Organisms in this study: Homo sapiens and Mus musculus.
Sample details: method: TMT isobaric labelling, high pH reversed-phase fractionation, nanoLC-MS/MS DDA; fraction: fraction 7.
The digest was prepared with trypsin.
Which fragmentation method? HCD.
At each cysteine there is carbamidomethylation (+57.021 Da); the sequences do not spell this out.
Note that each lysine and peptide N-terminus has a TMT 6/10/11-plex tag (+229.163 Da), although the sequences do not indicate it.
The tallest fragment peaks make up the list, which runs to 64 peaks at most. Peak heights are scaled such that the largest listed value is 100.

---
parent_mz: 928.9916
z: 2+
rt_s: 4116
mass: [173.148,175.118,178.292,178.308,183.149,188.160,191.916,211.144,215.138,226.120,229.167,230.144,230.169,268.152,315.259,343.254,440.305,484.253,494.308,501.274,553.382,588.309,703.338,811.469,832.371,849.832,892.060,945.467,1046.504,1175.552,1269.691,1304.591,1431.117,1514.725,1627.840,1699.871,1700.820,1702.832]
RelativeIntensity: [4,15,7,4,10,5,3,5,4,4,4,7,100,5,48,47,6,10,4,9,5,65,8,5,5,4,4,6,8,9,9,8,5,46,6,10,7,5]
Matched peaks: 175.118 (y1 +R), 501.274 (y4 +PQT), 588.309 (y5 +S), 703.338 (y6 +D), 832.371 (y7 +E), 945.467 (y8 +L), 1046.504 (y9 +T), 1175.552 (y10 +E), 1304.591 (y11 +E), 1514.725 (y13 +PI), 343.254 (b1 +L), 440.305 (b2 +P), 553.382 (b3 +I), 811.469 (b5 +EE), 1269.691 (b9), 484.253 (y4-NH3), 315.259 (a1), 183.149 (internal PI-CO), 211.144 (internal PI), 215.138 (internal TL), 226.120 (internal PQ), 230.169 (cleaved tag)
Leading candidate: LPIEETLEDSPQTR
Est. probability: 99%
Alternative assignments: nothing close
Monoisotopic mass: 1855.9730 Da; Precursor error: -2.3 ppm; Explained intensity: 84%; Precursor neutral mass: 1855.969 Da